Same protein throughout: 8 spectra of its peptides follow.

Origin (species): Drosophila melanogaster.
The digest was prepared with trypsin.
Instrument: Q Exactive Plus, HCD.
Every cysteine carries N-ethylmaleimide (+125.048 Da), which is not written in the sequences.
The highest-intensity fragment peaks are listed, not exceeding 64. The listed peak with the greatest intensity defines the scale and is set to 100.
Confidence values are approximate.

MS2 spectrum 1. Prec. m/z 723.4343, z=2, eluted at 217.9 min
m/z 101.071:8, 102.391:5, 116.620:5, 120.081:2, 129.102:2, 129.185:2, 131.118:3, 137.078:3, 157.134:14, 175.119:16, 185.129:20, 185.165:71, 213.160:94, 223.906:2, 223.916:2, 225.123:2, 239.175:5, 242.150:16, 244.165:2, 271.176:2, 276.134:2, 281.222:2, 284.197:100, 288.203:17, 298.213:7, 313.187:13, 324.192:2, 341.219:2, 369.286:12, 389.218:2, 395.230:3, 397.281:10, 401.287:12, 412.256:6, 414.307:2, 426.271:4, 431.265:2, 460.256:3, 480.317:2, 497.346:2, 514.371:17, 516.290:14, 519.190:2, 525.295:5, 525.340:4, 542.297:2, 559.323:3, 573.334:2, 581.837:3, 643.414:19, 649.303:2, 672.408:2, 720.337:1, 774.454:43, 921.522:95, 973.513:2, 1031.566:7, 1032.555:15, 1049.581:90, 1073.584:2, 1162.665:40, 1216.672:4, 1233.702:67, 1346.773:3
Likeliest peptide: VLALQFMELLLR [almost certain]
Labelled peaks:
| m/z | ion |
|---|---|
| 101.07 | immonium Q |
| 120.08 | immonium F |
| 157.13 | int. LA-CO |
| 175.12 | y1 |
| 185.13 | int. LA |
| 185.17 | a2 |
| 213.16 | b2 |
| 242.15 | int. LQ |
| 271.18 | y2-NH3 |
| 276.13 | int. QF |
| 284.20 | b3 |
| 288.20 | y2 |
| 298.21 | int. LAL |
| 313.19 | int. ALQ |
| 369.29 | a4 |
| 389.22 | int. LQF |
| 397.28 | b4 |
| 401.29 | y3 |
| 426.27 | int. LALQ |
| 460.26 | int. ALQF |
| 497.35 | y4-NH3 |
| 514.37 | y4 |
| 516.29 | y8-H2O(2+) |
| 525.30 | y8(2+) |
| 525.34 | b5 |
| 581.84 | y9(2+) |
| 643.41 | y5 |
| 672.41 | b6 |
| 774.45 | y6 |
| 921.52 | y7 |
| 1031.57 | y8-H2O |
| 1032.56 | y8-NH3 |
| 1049.58 | y8 |
| 1162.67 | y9 |
| 1216.67 | y10-NH3 |
| 1233.70 | y10 |

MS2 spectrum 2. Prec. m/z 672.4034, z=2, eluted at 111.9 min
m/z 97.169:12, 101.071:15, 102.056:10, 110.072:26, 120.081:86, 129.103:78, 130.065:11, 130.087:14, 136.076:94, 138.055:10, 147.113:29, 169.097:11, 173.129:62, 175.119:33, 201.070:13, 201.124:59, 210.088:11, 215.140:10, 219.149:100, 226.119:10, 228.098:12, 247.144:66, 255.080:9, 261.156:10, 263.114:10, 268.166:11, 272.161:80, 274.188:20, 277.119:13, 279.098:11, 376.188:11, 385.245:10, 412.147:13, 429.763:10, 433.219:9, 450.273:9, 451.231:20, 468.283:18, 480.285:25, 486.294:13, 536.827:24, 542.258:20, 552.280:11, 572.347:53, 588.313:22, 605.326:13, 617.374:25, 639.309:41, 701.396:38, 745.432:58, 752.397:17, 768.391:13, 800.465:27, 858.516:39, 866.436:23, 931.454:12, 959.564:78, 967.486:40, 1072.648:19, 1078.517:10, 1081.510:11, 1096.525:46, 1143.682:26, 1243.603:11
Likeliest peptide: SIALTIQSINKR [almost certain]
Labelled peaks:
| m/z | ion |
|---|---|
| 101.07 | immonium Q |
| 173.13 | a2 |
| 175.12 | y1 |
| 201.12 | b2 |
| 272.16 | b3 |
| 385.25 | b4 |
| 429.76 | y7(2+) |
| 468.28 | b5-H2O |
| 480.29 | y8(2+) |
| 486.29 | b5 |
| 536.83 | y9(2+) |
| 572.35 | y10(2+) |
| 617.37 | y5 |
| 745.43 | y6 |
| 858.52 | y7 |
| 959.56 | y8 |
| 1072.65 | y9 |
| 1143.68 | y10 |

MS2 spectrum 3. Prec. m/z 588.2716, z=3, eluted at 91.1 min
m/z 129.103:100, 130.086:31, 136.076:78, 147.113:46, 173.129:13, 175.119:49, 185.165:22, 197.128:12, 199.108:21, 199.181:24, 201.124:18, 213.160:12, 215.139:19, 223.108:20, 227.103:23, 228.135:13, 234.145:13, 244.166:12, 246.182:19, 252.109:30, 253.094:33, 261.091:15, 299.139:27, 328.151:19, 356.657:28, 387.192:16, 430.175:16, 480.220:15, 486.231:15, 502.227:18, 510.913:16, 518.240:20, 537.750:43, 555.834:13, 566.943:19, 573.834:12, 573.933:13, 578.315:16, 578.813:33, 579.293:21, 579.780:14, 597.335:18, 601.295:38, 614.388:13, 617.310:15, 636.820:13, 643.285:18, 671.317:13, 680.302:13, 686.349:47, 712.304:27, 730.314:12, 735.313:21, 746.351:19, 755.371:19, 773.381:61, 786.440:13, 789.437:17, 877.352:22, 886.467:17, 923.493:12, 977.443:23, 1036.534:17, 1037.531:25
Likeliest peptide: DHINYSM[Oxidation]LSSIDHSK [almost certain]
Labelled peaks:
| m/z | ion |
|---|---|
| 129.10 | y1-H2O |
| 130.09 | y1-NH3 |
| 136.08 | immonium Y |
| 147.11 | y1 |
| 234.15 | y2 |
| 253.09 | b2 |
| 356.66 | b6-H2O(2+) |
| 387.19 | y7(2+) |
| 430.18 | b7-H2O(2+) |
| 480.22 | b4 |
| 486.23 | y4 |
| 566.94 | parent-CH4SO(3+) |
| 643.29 | b5 |
| 686.35 | y6 |
| 712.30 | b6-H2O |
| 730.31 | b6 |
| 755.37 | y7-H2O |
| 773.38 | y7 |
| 877.35 | b7 |
| 886.47 | y8 |

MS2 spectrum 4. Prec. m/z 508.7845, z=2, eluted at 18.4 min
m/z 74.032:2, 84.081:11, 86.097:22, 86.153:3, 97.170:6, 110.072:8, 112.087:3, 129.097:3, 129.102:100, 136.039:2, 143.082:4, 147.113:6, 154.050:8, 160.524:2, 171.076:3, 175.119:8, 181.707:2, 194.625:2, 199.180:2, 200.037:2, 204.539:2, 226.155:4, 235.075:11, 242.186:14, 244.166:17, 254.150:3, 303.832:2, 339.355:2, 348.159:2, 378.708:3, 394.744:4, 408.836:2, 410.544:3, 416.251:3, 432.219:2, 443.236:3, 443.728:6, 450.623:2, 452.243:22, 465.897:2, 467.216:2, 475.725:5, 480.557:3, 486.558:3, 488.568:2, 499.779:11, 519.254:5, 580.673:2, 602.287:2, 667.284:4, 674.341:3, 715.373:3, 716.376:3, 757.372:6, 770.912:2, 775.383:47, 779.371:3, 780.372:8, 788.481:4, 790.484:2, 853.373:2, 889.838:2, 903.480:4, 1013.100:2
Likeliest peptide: IKTEETAPK [almost certain]
Labelled peaks:
| m/z | ion |
|---|---|
| 84.08 | immonium K-NH3 |
| 86.10 | immonium L/I |
| 129.10 | y1-H2O |
| 147.11 | y1 |
| 226.16 | y2-H2O |
| 242.19 | b2 |
| 244.17 | y2 |
| 416.25 | y4 |
| 443.24 | y8-H2O(2+) |
| 443.73 | y8-NH3(2+) |
| 452.24 | y8(2+) |
| 499.78 | parent-H2O(2+) |
| 674.34 | y6 |
| 757.37 | y7-H2O |
| 775.38 | y7 |
| 903.48 | y8 |
Further peaks fit a co-eluting peptide: SM[Oxidation]IM[Oxidation]SGAER, charge 2, m/z 507.22; its peaks: y1 175.12, b2 235.08, b3 348.16, y4 432.22, y5 519.25, y7 779.37

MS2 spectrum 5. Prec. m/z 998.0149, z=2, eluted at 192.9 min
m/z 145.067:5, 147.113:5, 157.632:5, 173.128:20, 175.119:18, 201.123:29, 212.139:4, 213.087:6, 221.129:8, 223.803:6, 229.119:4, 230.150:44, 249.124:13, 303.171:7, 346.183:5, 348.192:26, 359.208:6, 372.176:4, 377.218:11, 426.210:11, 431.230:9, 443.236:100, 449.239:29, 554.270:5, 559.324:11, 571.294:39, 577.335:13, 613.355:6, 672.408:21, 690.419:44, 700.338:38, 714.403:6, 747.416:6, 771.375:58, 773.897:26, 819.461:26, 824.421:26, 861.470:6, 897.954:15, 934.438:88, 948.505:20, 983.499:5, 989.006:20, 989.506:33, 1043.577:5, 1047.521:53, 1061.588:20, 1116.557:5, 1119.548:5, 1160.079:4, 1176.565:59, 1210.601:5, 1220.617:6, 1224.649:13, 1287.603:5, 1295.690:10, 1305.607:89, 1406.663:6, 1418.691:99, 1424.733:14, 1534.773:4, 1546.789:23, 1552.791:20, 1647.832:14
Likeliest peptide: SLFTKLEELYAEQPGNR [almost certain]
Labelled peaks:
| m/z | ion |
|---|---|
| 173.13 | a2 |
| 175.12 | y1 |
| 201.12 | b2 |
| 212.14 | int. TK-H2O |
| 221.13 | int. FT-CO |
| 230.15 | int. TK |
| 249.12 | int. FT |
| 346.18 | y3 |
| 348.19 | b3 |
| 359.21 | int. FTK-H2O |
| 372.18 | int. LEE |
| 377.22 | int. FTK |
| 426.21 | y4-NH3 |
| 431.23 | b4-H2O |
| 443.24 | y4 |
| 449.24 | b4 |
| 554.27 | y5-NH3 |
| 559.32 | b5-H2O |
| 571.29 | y5 |
| 577.34 | b5 |
| 672.41 | b6-H2O |
| 690.42 | b6 |
| 700.34 | y6 |
| 771.38 | y7 |
| 773.90 | y13(2+) |
| 819.46 | b7 |
| 824.42 | y14(2+) |
| 897.95 | y15(2+) |
| 934.44 | y8 |
| 948.51 | b8 |
| 989.01 | parent-H2O(2+) |
| 989.51 | parent-NH3(2+) |
| 1043.58 | b9-H2O |
| 1047.52 | y9 |
| 1061.59 | b9 |
| 1176.57 | y10 |
| 1224.65 | b10 |
| 1287.60 | y11-H2O |
| 1295.69 | b11 |
| 1305.61 | y11 |
| 1418.69 | y12 |
| 1424.73 | b12 |
| 1534.77 | b13-H2O |
| 1546.79 | y13 |
| 1552.79 | b13 |
| 1647.83 | y14 |

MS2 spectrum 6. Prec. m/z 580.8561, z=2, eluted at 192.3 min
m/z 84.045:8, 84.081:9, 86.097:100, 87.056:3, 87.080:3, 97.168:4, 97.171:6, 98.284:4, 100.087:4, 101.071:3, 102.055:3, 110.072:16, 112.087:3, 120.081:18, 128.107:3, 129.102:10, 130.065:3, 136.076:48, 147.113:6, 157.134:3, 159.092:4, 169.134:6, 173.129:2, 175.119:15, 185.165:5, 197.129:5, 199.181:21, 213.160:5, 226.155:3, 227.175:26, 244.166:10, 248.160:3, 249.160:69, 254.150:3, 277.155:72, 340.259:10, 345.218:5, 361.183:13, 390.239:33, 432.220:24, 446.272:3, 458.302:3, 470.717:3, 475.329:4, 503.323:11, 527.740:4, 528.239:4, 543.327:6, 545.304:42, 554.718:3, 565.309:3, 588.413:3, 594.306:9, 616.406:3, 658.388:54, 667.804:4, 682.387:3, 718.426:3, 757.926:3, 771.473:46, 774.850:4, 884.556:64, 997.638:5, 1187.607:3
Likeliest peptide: YLLLLIAGER [almost certain]
Labelled peaks:
| m/z | ion |
|---|---|
| 84.05 | immonium E-H2O |
| 86.10 | immonium L/I |
| 102.06 | immonium E |
| 112.09 | immonium R-NH3 |
| 136.08 | immonium Y |
| 175.12 | y1 |
| 199.18 | int. LL-CO |
| 227.18 | int. LL |
| 249.16 | a2 |
| 277.16 | b2 |
| 340.26 | int. LLL |
| 361.18 | y3 |
| 390.24 | b3 |
| 432.22 | y4 |
| 475.33 | a4 |
| 503.32 | b4 |
| 545.30 | y5 |
| 588.41 | a5 |
| 616.41 | b5 |
| 658.39 | y6 |
| 771.47 | y7 |
| 884.56 | y8 |
| 997.64 | y9 |

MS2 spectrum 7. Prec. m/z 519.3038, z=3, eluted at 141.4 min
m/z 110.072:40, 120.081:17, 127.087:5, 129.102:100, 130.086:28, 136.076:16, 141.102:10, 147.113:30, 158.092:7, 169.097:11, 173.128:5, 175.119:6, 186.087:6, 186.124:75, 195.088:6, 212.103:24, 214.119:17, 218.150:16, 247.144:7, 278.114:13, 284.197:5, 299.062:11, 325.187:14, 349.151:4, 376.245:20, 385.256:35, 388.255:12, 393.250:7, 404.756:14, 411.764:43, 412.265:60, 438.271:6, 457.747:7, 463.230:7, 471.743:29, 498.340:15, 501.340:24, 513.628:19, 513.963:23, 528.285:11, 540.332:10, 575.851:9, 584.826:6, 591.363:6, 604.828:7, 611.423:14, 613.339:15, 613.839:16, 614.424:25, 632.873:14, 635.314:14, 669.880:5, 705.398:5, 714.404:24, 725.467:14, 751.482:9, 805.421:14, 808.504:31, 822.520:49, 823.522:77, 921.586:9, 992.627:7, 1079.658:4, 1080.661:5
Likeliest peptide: KYNASAIGHLLGLAK [almost certain]
Labelled peaks:
| m/z | ion |
|---|---|
| 110.07 | immonium H |
| 129.10 | y1-H2O |
| 130.09 | y1-NH3 |
| 136.08 | immonium Y |
| 147.11 | y1 |
| 218.15 | y2 |
| 284.20 | int. LLG |
| 349.15 | int. YNA |
| 376.25 | y7(2+) |
| 388.26 | y4 |
| 404.76 | y8(2+) |
| 463.23 | b9-NH3(2+) |
| 471.74 | b9(2+) |
| 501.34 | y5 |
| 513.63 | parent-NH3(3+) |
| 513.96 | parent-NH3(3+) M+1 |
| 528.29 | b10(2+) |
| 540.33 | y11(2+) |
| 575.85 | y12(2+) |
| 584.83 | b11(2+) |
| 604.83 | b12-NH3(2+) |
| 613.34 | b12(2+) |
| 613.84 | b12(2+) M+1 |
| 614.42 | y6 |
| 632.87 | y13(2+) |
| 635.31 | b6 |
| 669.88 | b13(2+) |
| 705.40 | b14(2+) |
| 714.40 | y14(2+) |
| 751.48 | y7 |
| 805.42 | b8 |
| 808.50 | y8 |
| 921.59 | y9 |
| 992.63 | y10 |
| 1079.66 | y11 |
| 1080.66 | y11 M+1 |

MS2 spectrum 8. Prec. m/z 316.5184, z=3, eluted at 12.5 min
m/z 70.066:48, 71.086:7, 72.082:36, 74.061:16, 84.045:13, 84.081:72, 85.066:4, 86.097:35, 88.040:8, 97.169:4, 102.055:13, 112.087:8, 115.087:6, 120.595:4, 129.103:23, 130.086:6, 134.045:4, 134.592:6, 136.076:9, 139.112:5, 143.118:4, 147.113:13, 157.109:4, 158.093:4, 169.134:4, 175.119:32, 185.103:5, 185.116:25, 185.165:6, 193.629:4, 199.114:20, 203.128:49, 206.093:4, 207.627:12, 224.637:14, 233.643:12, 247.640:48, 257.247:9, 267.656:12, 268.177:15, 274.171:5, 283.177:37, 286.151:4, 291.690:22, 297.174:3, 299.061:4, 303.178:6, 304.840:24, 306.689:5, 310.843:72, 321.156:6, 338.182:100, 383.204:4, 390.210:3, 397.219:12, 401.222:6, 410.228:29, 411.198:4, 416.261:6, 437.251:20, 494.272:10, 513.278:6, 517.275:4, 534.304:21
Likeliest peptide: KREPVYR [almost certain]
Labelled peaks:
| m/z | ion |
|---|---|
| 70.07 | immonium P |
| 72.08 | immonium V |
| 84.05 | immonium E-H2O |
| 84.08 | immonium K-NH3 |
| 102.06 | immonium E |
| 112.09 | immonium R-NH3 |
| 134.59 | b2-NH3(2+) |
| 136.08 | immonium Y |
| 157.11 | y1-H2O |
| 158.09 | y1-NH3 |
| 175.12 | y1 |
| 199.11 | b3-NH3(2+) |
| 207.63 | b3(2+) |
| 247.64 | b4-NH3(2+) |
| 267.66 | y4(2+) |
| 268.18 | b2-NH3 |
| 286.15 | int. RE |
| 297.17 | b5-NH3(2+) |
| 310.84 | parent-NH3(3+) |
| 321.16 | y2-NH3 |
| 338.18 | y2 |
| 383.20 | int. REP |
| 397.22 | b3-NH3 |
| 401.22 | y6-H2O(2+) |
| 410.23 | y6(2+) |
| 437.25 | y3 |
| 494.27 | b4-NH3 |
| 517.28 | y4-NH3 |
| 534.30 | y4 |

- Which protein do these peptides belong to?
  Proteasome-associated protein ECM29 homolog (CG8858, Q9V677).